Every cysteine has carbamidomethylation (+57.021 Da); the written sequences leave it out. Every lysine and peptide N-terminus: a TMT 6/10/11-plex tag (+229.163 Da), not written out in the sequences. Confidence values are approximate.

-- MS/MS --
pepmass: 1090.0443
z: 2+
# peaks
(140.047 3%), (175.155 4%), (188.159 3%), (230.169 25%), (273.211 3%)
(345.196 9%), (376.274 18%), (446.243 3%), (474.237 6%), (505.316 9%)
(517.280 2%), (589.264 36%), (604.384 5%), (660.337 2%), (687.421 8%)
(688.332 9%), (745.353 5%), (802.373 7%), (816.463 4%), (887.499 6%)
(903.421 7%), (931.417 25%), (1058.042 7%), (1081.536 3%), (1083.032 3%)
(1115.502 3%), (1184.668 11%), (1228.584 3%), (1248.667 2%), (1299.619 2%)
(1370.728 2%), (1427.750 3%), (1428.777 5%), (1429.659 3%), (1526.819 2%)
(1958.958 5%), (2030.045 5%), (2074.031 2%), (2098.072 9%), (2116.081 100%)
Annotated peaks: intact tag = 230.17; b1 = 345.20; y1 = 376.27; a2 = 446.24; b2 = 474.24; y2 = 505.32; b3 = 589.26; y3 = 604.38; a4 = 660.34; y4-CH4SO = 687.42; b4 = 688.33; b5 = 745.35; b6 = 802.37; y5-CH4SO = 816.46; y6-CH4SO = 887.50; a7 = 903.42; b7 = 931.42; precursor-CH4SO++ = 1058.04; precursor-NH3++ = 1081.54; b9 = 1115.50; y9-CH4SO = 1184.67; b10 = 1228.58; y9 = 1248.67; b11 = 1299.62; y11-CH4SO = 1370.73; y12-CH4SO = 1427.75; y13-CH4SO = 1526.82
Best hit: DEDVGGEPSIAEM(+15.99)VEK [0.99]
Modified residues: oxidation on M13
Error: -1.3 ppm
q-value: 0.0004
Protein match: alkaline phosphatase (NEMVEDRAFT_v1g162264, A7RSL3)
Organism: Nematostella vectensis
Precursor neutral mass: 2178.074 Da
Order not fixed by the main ion series: P8-S9, E12-M13

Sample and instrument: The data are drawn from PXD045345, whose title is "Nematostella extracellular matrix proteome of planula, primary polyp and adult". Origin (species): Nematostella vectensis. Sample conditions: material: decellularized mesoglea (extracellular matrix). Digestion protease: trypsin. The mass spectrometer was Q Exactive.